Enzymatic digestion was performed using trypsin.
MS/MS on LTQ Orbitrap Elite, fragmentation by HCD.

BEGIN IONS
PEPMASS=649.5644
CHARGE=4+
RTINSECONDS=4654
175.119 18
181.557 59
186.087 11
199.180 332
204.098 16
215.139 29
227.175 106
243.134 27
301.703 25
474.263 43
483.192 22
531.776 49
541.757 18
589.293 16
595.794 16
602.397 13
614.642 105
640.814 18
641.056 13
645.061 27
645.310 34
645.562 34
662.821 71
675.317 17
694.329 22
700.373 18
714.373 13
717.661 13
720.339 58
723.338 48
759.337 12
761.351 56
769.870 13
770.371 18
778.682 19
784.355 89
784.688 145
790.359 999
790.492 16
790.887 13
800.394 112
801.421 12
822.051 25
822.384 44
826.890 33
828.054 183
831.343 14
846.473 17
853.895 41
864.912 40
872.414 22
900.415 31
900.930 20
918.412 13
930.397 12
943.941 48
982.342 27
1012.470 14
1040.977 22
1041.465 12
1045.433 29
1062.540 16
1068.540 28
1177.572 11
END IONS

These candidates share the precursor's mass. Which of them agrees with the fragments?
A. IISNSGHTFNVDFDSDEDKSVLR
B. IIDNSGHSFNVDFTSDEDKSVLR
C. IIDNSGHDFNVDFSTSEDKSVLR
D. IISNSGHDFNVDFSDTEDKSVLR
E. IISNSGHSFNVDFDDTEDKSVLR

E
Matching b and y ions: 14 for A, 7 for B, 8 for C, 17 for D and 24 for E.

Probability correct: 0.99
Ion assignments: y1 at 175.119, y5 at 602.397, y5++ at 301.703, y7 at 846.473, y8++ at 474.263, y9 at 1062.540, y9++ at 531.776, y10 at 1177.572, y10++ at 589.293, y11++ at 662.821, y12++ at 720.339, y13++ at 769.870, y14++ at 826.890, y15++ at 900.415, y16++ at 943.941, y17++ at 1012.470, y17+++ at 675.317, y18++ at 1040.977, y18+++ at 694.329, y19+++ at 723.338, y20+++ at 761.351, y21+++ at 790.359, y22+++ at 828.054, b2 at 227.175, a2 at 199.180, precursor-H2O++++ at 645.061, precursor-NH3++++ at 645.310, precursor-NH3++++ 13C at 645.562, y13++ 13C at 770.371